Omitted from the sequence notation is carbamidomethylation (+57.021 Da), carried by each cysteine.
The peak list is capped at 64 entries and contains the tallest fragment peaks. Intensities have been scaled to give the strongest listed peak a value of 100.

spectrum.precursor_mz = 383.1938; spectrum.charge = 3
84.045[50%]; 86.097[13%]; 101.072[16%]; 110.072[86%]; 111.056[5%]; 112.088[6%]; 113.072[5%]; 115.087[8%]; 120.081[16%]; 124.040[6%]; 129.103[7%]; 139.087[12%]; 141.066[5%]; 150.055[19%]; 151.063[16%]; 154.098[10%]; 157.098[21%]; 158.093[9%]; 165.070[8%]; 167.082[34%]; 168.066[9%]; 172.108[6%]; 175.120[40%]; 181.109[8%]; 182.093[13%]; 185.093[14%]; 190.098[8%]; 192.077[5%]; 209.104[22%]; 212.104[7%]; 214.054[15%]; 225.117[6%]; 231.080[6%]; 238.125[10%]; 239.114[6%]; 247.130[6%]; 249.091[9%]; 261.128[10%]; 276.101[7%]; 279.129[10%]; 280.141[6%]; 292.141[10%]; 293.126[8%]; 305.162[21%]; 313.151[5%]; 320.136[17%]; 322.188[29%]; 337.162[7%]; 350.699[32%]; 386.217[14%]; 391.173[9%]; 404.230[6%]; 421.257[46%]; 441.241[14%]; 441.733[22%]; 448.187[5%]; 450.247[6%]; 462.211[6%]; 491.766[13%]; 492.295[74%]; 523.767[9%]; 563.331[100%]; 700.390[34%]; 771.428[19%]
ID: TM[Oxidation]QAHAAVFR
Confidence: 99%
Also possible: none in contention
Mods: oxidation on M2
Monoisotopic mass: 1146.5604 Da
Error: -0.7 ppm
Cleavages seen: 9 of 9
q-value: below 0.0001
Order taken from the database: none
Ions assigned: [(84.045, "immonium Q-17"), (101.072, "immonium Q"), (110.072, "immonium H"), (112.088, "immonium R-17"), (120.081, "immonium F"), (158.093, "y1-17"), (175.120, "y1"), (181.109, "internal AH-28"), (185.093, "b2-64"), (209.104, "internal AH"), (231.080, "b2-18"), (249.091, "b2"), (276.101, "internal M[Oxidation]Q"), (280.141, "internal AHA"), (293.126, "b5^2+"), (305.162, "y2-17"), (313.151, "b3-64"), (320.136, "b6-17^2+"), (322.188, "y2"), (337.162, "internal QAH"), (350.699, "y6^2+"), (386.217, "y7^2+"), (404.230, "y3-17"), (421.257, "y3"), (441.733, "y8-17^2+"), (448.187, "b4"), (450.247, "y8^2+"), (491.766, "y9-64^2+"), (492.295, "y4"), (523.767, "y9^2+"), (563.331, "y5"), (700.390, "y6"), (771.428, "y7")]

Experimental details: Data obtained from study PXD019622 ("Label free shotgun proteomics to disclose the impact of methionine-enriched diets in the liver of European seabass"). In terms of species, the sample is from Dicentrarchus labrax. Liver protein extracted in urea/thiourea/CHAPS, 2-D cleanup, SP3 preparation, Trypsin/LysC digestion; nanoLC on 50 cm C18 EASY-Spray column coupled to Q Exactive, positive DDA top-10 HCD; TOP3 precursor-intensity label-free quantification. Sample details: material: liver; time: 85 days of feeding. Proteolysis was carried out with trypsin. The data come from Q Exactive.